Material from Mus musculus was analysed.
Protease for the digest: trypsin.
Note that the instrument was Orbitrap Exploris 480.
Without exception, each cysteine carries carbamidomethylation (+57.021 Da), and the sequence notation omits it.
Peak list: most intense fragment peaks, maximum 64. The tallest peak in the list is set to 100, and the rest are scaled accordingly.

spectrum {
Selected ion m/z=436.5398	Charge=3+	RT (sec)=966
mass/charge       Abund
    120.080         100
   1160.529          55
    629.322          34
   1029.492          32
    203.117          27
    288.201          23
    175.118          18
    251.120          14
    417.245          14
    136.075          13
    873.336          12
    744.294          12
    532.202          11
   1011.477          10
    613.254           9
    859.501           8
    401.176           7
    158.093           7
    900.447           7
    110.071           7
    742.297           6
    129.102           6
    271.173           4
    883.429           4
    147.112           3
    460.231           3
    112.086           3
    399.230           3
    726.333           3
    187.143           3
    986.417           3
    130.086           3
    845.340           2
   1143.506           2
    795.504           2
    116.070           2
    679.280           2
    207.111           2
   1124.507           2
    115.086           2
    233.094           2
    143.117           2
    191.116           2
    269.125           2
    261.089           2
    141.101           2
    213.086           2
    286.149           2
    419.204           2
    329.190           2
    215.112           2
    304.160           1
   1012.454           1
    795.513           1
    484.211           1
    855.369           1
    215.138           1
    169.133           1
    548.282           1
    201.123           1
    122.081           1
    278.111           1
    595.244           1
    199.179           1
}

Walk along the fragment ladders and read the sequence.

The precursor ion (m/z 436.5398, charge 3+) has a neutral mass of 1306.598 Da.

y-ion series, C-terminus onward, starting at 19.018 (water plus a proton):
y1 175.118: +156.100 = R
y2 288.201: +113.083 = L/I
y3 417.245: +129.044 = E
y5 629.322: +212.077 = possibly D + P (order not shown)
y7 900.447: +271.125 = possibly D + R (order not shown)
y8 1029.492: +129.045 = E
y9 1160.529: +131.037 = M
Intact peptide (MH+) less the final y ion: 147.08 = F

So far the sequence reads FME<gap 271.125><gap 212.077>ELR, with masses in place of the unread parts. I and L are not distinguished.

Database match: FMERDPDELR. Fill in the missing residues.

RD accounts for the 271.125 gap (calc. 271.128).
PD accounts for the 212.077 gap (calc. 212.080).
Calculated mass 1306.598 Da; observed 1306.598 Da.

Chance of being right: 0.99
Peak assignments:
imm. R-NH3 112.086
imm. F 120.080
y1-NH3 158.093
y1 175.118
int DP 213.086
int ME-CO 233.094
a2 251.120
int ME 261.089
y2-NH3 271.173
int ER 286.149
y2 288.201
y3-H2O 399.230
int ERD 401.176
y3 417.245
int RDPD 484.211
y5 629.322
b5 679.280
y6-H2O 726.333
y7-NH3 883.429
y7 900.447
y8-H2O 1011.477
y8-NH3 1012.454
y8 1029.492
y9-NH3 1143.506
y9 1160.529